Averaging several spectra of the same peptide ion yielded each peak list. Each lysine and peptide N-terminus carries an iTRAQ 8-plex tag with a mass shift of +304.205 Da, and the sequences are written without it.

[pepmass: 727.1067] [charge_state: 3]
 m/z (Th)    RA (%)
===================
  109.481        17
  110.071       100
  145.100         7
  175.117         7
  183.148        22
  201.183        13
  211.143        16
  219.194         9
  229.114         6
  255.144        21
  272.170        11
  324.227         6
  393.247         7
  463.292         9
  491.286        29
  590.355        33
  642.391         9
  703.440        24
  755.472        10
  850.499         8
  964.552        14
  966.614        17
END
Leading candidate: WVLFNLHPLLSIGLPR
Confidence: 0.99
Other possibilities: -
Modified residues: only the fixed ones
Elemental formula: C99[13C]7H167N26[15N]O22
Calculated mass: 2178.2984 Da
Share of listed intensity explained: 81%
Cleavages seen: 9 of 15
From protein: Allene oxide synthase, chloroplastic (CYP74A, Q96242)
Protein's organism: Arabidopsis thaliana
Stretches of unproven order: L6-L9, S11-L14
Peak annotations: Imm-H (110.071); b2 (590.355); b1 (491.286); b3 (703.440); internal-PL-CO (183.148); y2-NH3 (255.144); internal-PL (211.143); b5 (964.552); y2 (272.170); y7 (755.472); y6 (642.391); a1 (463.292); b4 (850.499); y1 (175.117); internal-PLL (324.227)

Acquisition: Sample source (organism): Arabidopsis thaliana. The fragments were produced by HCD.